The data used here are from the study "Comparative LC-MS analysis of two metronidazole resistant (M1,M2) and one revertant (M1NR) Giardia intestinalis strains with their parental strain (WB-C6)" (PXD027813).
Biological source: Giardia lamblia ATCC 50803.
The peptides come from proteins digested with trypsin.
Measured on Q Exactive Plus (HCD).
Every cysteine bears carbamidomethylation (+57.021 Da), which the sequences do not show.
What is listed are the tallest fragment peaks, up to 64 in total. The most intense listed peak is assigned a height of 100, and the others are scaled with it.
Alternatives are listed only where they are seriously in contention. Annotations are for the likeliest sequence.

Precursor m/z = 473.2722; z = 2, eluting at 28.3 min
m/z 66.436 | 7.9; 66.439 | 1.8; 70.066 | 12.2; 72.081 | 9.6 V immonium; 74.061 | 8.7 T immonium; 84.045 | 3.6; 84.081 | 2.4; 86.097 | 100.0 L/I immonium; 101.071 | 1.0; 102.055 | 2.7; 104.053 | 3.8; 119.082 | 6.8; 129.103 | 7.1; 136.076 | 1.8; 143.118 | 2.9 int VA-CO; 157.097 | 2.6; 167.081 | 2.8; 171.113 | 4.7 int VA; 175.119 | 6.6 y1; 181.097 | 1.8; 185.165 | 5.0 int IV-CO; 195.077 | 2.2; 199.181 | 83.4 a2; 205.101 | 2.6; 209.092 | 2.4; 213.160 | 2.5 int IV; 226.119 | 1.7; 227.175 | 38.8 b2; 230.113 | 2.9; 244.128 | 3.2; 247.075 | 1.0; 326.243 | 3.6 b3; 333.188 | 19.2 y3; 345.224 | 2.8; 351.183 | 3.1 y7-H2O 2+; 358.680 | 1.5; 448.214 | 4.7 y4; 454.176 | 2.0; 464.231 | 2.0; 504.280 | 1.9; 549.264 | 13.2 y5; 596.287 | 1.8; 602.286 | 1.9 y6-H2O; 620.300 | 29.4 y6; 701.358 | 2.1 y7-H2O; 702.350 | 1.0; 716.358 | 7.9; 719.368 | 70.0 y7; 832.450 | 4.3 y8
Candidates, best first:
- IIVATDGTR (confidence 99%)
Calculated monoisotopic mass: 944.5291 Da
Error: +0.8 ppm
From protein: Malate dehydrogenase (GL50803_0014285, A8BE38)
Taxon: Giardia intestinalis
Order not fixed by the main ion series: G7-T8